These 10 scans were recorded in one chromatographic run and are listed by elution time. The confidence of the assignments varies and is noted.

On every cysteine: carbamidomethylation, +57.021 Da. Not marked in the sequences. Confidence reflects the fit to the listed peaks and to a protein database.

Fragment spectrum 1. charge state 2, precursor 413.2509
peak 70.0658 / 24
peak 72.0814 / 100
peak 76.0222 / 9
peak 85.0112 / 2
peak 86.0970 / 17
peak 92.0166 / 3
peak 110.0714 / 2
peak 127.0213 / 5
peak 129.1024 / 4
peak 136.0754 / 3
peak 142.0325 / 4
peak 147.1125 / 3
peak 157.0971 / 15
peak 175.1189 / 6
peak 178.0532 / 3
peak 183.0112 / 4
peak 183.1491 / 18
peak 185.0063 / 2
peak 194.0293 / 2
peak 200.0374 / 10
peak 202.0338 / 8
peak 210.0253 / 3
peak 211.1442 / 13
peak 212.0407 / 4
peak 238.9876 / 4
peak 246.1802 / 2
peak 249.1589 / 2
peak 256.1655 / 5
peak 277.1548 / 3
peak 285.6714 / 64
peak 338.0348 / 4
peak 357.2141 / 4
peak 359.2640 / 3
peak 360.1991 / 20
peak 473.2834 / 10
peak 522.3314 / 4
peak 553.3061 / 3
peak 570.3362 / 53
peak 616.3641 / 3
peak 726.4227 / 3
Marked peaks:
m/z 175.12: y1
m/z 360.20: y3
m/z 473.28: y4
m/z 570.34: y5
m/z 285.67: y5++
m/z 726.42: y7
m/z 157.10: b2
m/z 256.17: b3
m/z 553.31: y5-NH3
m/z 277.15: y5-NH3++
m/z 129.10: a2
m/z 183.15: internal-PI-CO
m/z 211.14: internal-PI
m/z 70.07: imm P
m/z 72.08: imm V
m/z 86.10: imm L/I
Best hit: VGVPIANR
How sure: 0.99
Mods: none; Precursor error: +0.5 ppm; Observed mass: 824.487 Da

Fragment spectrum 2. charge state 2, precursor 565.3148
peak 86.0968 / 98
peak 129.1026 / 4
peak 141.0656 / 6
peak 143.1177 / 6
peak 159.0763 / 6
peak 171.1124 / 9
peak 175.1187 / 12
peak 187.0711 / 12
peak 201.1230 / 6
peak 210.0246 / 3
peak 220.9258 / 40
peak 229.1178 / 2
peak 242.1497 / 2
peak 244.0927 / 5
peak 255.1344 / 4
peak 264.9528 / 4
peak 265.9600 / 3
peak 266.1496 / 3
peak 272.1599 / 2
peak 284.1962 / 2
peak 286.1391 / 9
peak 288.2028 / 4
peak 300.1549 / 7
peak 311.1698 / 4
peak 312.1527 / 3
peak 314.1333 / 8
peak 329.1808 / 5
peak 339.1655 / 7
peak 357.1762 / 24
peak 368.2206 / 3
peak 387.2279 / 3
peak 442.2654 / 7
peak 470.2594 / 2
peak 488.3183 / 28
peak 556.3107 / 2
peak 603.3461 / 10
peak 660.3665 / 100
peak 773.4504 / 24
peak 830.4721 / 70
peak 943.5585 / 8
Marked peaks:
m/z 175.12: y1
m/z 288.20: y2
m/z 488.32: y4
m/z 603.35: y5
m/z 660.37: y6
m/z 773.45: y7
m/z 387.23: y7++
m/z 830.47: y8
m/z 943.56: y9
m/z 187.07: b2
m/z 300.15: b3
m/z 357.18: b4
m/z 470.26: b5
m/z 339.17: b4-H2O
m/z 159.08: a2
m/z 272.16: a3
m/z 329.18: a4
m/z 442.27: a5
m/z 556.31: p-H2O++
m/z 143.12: internal-LG-CO
m/z 171.11: internal-LG
m/z 201.12: internal-SL
m/z 284.20: internal-LGI
m/z 286.14: internal-IGD
m/z 86.10: imm L/I
Best hit: GELGIGDSLIR
How sure: 0.45
Competing matches: ADLGIGDSLIR (0.45)
The fragments do not clearly separate these candidates.
Observed mass: 1128.615 Da

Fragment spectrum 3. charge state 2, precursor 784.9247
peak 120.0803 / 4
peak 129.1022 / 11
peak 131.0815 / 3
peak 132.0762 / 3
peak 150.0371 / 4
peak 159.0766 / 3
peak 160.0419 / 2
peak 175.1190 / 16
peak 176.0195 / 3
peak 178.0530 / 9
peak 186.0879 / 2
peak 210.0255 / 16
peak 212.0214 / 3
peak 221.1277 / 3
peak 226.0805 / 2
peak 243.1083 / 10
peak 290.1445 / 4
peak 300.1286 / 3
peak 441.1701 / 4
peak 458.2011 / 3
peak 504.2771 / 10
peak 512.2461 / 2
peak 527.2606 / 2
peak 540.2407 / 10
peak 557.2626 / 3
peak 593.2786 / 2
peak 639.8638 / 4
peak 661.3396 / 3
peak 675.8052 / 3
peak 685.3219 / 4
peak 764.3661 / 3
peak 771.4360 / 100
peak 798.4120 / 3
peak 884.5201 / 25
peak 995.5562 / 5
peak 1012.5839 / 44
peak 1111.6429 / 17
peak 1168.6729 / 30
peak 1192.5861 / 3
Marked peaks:
m/z 175.12: y1
m/z 504.28: y4
m/z 771.44: y7
m/z 884.52: y8
m/z 1012.58: y9
m/z 1111.64: y10
m/z 1168.67: y11
m/z 159.08: b2
m/z 458.20: b5
m/z 557.26: b6
m/z 685.32: b7
m/z 798.41: b8
m/z 995.56: y9-NH3
m/z 639.86: y12-H2O++
m/z 441.17: b5-NH3
m/z 540.24: b6-NH3
m/z 131.08: a2
m/z 186.09: internal-AN
m/z 243.11: internal-NQ
m/z 300.13: internal-NQG
Best hit: SANQGVQLPGLSLER
How sure: 0.99
Mods: none; Precursor error: +1.9 ppm; Observed mass: 1567.835 Da

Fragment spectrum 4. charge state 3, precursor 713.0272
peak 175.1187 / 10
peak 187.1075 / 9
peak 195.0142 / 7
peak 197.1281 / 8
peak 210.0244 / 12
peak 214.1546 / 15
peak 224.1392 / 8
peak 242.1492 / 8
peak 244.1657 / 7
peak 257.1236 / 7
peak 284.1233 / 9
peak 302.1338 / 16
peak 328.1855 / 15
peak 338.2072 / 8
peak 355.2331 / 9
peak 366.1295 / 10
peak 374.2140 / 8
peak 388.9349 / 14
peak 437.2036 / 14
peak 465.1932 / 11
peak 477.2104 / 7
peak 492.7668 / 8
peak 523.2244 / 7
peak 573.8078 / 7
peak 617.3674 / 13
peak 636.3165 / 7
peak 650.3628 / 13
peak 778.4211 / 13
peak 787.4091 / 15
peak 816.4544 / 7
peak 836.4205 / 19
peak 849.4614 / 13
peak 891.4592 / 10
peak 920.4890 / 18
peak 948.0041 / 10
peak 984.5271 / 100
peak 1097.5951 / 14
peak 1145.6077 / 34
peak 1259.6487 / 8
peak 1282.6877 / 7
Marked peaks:
m/z 984.53: y9
m/z 492.77: y9++
m/z 1282.69: y12
m/z 787.41: y15++
m/z 187.11: b2
m/z 302.13: b3
m/z 465.19: b4
m/z 284.12: b3-H2O
m/z 437.20: a4
m/z 257.12: internal-ANA
m/z 366.13: internal-SDY
Best hit: VSDYVGYANAIPGARPLMDK
How sure: 0.90
Mods: none; Precursor error: -3.6 ppm; Observed mass: 2136.060 Da
Probably mixed in: QLLLDVGHNPQAAQYLAQR (3+), giving y1 175.12, b2 242.15, b3 355.23, y3 374.21, y5 650.36, y6 778.42, y8 920.49, y10 1145.61, y11 1259.65

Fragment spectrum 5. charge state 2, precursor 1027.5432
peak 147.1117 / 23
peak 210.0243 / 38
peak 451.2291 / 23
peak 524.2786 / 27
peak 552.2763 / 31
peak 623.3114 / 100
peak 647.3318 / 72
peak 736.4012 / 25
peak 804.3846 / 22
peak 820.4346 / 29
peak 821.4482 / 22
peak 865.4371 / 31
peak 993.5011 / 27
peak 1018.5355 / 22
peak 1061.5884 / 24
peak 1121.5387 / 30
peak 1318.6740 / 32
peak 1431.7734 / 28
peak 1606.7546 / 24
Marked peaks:
m/z 147.11: y1
m/z 647.33: y6
m/z 1061.59: y10
m/z 1318.67: y12
m/z 1431.77: y13
m/z 820.43: y15++
m/z 552.28: b5
m/z 623.31: b6
m/z 736.40: b7
m/z 865.44: b8
m/z 993.50: b9
m/z 524.28: a5
m/z 1018.54: p-H2O++
m/z 451.23: internal-LAEH
Best hit: TLAEHALEQTSLISNDAIK
How sure: 0.90
Mods: none; Precursor error: +1.3 ppm; Observed mass: 2053.072 Da

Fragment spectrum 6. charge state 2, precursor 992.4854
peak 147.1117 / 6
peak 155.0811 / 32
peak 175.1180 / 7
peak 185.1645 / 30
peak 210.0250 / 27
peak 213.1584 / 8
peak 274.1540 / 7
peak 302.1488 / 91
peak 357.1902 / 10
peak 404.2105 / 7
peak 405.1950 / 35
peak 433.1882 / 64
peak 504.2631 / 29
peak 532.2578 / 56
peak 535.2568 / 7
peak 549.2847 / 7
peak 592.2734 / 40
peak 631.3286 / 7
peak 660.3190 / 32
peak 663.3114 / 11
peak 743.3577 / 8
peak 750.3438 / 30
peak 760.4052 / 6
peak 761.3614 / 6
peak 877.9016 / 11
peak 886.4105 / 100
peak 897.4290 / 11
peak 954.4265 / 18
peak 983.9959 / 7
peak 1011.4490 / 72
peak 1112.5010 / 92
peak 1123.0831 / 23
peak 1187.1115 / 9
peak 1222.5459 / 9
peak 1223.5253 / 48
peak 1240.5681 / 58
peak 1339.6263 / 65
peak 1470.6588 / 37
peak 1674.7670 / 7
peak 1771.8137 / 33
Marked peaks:
m/z 147.11: y1
m/z 404.21: y3
m/z 535.26: y4
m/z 592.27: y5
m/z 663.31: y6
m/z 750.34: y7
m/z 897.43: y8
m/z 954.43: y9
m/z 1011.45: y10
m/z 1112.50: y11
m/z 1240.57: y12
m/z 1339.63: y13
m/z 1470.66: y14
m/z 1674.77: y16
m/z 1771.81: y17
m/z 886.41: y17++
m/z 213.16: b2
m/z 1222.55: y12-H2O
m/z 1223.53: y12-NH3
m/z 877.90: y17-NH3++
m/z 185.16: a2
m/z 155.08: internal-PG
m/z 302.15: internal-PGF
m/z 433.19: internal-PGFM
m/z 532.26: internal-PGFMV
m/z 660.32: internal-PGFMVQ
Best hit: VIPGFMVQTGGFSAGMQEK
How sure: 0.99
Mods: none; Precursor error: -1.6 ppm; Observed mass: 1982.956 Da

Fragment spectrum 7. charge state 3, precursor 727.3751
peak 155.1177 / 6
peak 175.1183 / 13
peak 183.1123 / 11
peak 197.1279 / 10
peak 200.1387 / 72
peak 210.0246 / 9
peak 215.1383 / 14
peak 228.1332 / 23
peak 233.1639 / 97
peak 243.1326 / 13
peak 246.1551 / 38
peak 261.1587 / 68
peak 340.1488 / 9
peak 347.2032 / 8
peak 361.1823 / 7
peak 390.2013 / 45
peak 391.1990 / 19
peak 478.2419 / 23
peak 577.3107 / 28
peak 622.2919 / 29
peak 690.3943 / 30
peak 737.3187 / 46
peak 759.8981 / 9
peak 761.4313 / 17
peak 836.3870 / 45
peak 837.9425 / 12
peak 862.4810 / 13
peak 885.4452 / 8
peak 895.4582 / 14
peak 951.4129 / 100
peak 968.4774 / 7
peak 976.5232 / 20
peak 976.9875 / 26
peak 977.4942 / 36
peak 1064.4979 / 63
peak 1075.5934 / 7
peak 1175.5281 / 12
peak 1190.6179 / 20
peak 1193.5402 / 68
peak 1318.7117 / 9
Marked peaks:
m/z 175.12: y1
m/z 246.16: y2
m/z 347.20: y3
m/z 478.24: y4
m/z 577.31: y5
m/z 690.39: y6
m/z 761.43: y7
m/z 862.48: y8
m/z 976.52: y9
m/z 1075.59: y10
m/z 1190.62: y11
m/z 1318.71: y12
m/z 759.90: y14++
m/z 837.94: y16++
m/z 895.46: y17++
m/z 976.99: y18++
m/z 228.13: b2
m/z 391.20: b3
m/z 968.48: y18-NH3++
m/z 200.14: a2
m/z 977.49: y18++ iso1
Best hit: NLYDGVAEKDVNTALVMTAR
How sure: 0.99
Mods: none; Precursor error: +4.2 ppm; Observed mass: 2179.103 Da
Probably mixed in: FLEIDVDNFDAR (2+), giving b2 261.16, y3 361.18, b3 390.20, y5 622.29, y6 737.32, y7 836.39, y8 951.41, y9 1064.50, y10 1193.54

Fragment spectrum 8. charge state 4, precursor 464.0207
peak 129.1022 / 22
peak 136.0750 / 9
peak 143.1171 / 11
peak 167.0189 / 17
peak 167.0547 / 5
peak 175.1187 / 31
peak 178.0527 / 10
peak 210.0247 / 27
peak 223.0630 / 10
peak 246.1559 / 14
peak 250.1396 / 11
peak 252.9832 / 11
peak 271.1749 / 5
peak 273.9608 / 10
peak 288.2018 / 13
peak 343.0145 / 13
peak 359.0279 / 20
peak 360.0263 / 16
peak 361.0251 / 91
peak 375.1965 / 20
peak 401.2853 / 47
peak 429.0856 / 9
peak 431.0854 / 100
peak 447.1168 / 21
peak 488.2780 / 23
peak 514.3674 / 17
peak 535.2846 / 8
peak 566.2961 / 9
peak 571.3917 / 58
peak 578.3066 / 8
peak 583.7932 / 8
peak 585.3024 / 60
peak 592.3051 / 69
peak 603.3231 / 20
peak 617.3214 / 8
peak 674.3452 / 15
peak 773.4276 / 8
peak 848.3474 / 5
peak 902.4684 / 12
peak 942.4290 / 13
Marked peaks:
m/z 175.12: y1
m/z 288.20: y2
m/z 401.29: y3
m/z 514.37: y4
m/z 571.39: y5
m/z 535.28: b10++
m/z 592.31: b11++
m/z 271.17: y2-NH3
m/z 583.79: b11-NH3++
Best hit: KLLDEGRAGENVGILLR
How sure: 0.90
Mods: none; Precursor error: +0.3 ppm; Observed mass: 1852.054 Da

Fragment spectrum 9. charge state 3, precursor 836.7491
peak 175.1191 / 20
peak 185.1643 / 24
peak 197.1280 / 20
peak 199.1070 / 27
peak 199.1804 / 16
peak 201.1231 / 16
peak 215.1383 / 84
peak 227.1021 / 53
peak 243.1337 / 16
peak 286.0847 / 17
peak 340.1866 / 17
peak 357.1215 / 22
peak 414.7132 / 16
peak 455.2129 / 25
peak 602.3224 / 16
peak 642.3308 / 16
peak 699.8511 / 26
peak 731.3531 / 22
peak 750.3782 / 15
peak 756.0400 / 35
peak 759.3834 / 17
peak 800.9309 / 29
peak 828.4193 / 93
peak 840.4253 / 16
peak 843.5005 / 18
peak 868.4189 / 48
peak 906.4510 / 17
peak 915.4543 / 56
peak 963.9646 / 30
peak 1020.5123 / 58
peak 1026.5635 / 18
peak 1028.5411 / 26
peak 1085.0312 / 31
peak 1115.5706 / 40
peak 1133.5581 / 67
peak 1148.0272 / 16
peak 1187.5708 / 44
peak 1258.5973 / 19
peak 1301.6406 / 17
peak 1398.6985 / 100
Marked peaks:
m/z 175.12: y1
m/z 602.32: y5
m/z 828.42: y7
m/z 414.71: y7++
m/z 915.45: y8
m/z 1028.54: y9
m/z 1115.57: y10
m/z 1301.64: y11
m/z 1398.70: y12
m/z 699.85: y12++
m/z 906.45: y15++
m/z 963.96: y16++
m/z 1020.51: y17++
m/z 1085.03: y18++
m/z 1133.56: y19++
m/z 756.04: y19+++
m/z 243.13: b2
m/z 340.19: b3
m/z 642.33: y11-H2O++
m/z 759.38: y13-H2O++
m/z 215.14: a2
m/z 199.11: internal-PE-CO
m/z 201.12: internal-SL
m/z 227.10: internal-PE
m/z 455.21: internal-PELD
Best hit: ELPELDLYHPWSLSPEQAVER
How sure: 0.99
Mods: none; Precursor error: -3.1 ppm; Observed mass: 2507.225 Da

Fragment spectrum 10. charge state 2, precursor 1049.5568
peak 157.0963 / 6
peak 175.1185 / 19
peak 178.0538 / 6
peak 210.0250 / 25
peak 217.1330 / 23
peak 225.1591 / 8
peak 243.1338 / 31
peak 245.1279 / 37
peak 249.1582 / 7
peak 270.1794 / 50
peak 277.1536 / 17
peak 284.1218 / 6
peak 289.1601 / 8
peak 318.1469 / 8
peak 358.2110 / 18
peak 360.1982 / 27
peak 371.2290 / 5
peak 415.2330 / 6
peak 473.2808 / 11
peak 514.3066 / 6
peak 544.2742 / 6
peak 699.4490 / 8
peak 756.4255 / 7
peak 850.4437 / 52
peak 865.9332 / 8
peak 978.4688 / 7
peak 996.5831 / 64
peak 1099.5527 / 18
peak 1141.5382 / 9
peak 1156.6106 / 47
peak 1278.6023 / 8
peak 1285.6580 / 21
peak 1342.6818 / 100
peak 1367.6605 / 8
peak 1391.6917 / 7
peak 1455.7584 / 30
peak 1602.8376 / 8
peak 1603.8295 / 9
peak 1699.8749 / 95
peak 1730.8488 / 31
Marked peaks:
m/z 175.12: y1
m/z 289.16: y2
m/z 360.20: y3
m/z 473.28: y4
m/z 699.45: y6
m/z 996.58: y9
m/z 1156.61: y10
m/z 1285.66: y11
m/z 1342.68: y12
m/z 1455.76: y13
m/z 1602.84: y14
m/z 1699.87: y15
m/z 850.44: y15++
m/z 157.10: b2
m/z 270.18: b3
m/z 756.43: b7
m/z 217.13: internal-PF-CO
m/z 243.13: internal-LE
m/z 245.13: internal-PF
m/z 358.21: internal-PFL
m/z 415.23: internal-PFLG
m/z 544.27: internal-PFLGE
m/z 1603.83: y14 iso1
Best hit: GVLEPFLGECPAELLIANR
How sure: 0.99
Mods: only the fixed ones; Precursor error: +2.9 ppm; Observed mass: 2097.099 Da

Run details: Derived from Pseudomonas aeruginosa PAO1. Sample conditions: strain: PAO1; material: cell lysate; medium: iron-starvation medium. The proteins were cleaved with trypsin. The peptides were measured on Q Exactive.